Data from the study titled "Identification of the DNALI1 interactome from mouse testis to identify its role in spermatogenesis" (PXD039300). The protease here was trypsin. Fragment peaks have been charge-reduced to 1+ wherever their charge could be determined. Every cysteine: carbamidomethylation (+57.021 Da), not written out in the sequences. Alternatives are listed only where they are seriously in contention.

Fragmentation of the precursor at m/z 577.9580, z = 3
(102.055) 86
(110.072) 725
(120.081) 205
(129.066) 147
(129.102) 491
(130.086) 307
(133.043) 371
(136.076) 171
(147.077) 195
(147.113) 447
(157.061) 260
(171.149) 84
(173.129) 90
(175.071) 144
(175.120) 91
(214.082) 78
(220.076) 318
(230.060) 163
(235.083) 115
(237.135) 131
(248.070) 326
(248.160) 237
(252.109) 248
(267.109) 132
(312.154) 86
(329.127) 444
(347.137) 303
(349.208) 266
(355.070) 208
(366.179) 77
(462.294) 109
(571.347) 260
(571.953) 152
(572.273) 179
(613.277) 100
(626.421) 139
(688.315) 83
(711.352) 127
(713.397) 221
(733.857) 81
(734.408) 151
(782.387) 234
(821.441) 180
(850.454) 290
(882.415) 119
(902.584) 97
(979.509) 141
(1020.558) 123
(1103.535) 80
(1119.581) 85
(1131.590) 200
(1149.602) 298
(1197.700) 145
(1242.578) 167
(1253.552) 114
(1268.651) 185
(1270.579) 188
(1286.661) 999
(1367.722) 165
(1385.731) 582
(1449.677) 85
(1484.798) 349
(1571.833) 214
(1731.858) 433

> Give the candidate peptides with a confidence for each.
* CSVVHEGLHNHLTTK [99%]

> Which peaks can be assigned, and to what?
147.11 [y1], 248.16 [y2], 349.21 [y3], 462.29 [y4], 713.40 [y6], 850.45 [y7], 1020.56 [y9], 1149.60 [y10], 1286.66 [y11], 1385.73 [y12], 1484.80 [y13], 1571.83 [y14], 248.07 [b2], 347.14 [b3], 882.42 [b8], 1270.58 [b11], 129.10 [y1-H2O], 130.09 [y1-NH3], 1131.59 [y10-H2O], 1268.65 [y11-H2O], 1367.72 [y12-H2O], 230.06 [b2-H2O], 329.13 [b3-H2O], 1253.55 [b11-NH3], 733.86 [b13-H2O^2], 133.04 [a1], 220.08 [a2], 1242.58 [a11], 571.95 [p-H2O^3], 1731.86 [p], 237.14 [internal-VH], 252.11 [internal-HN], 267.11 [internal-HE], 366.18 [internal-VHE], 102.06 [imm E], 110.07 [imm H]

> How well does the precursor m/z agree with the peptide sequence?
Calc. m/z 577.9580, error 0.0 ppm.

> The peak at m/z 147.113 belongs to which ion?
m/z 147.113 corresponds to y1, i.e. the last residue (K), charge 1+.

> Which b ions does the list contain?
b2, b3, b8 and b11.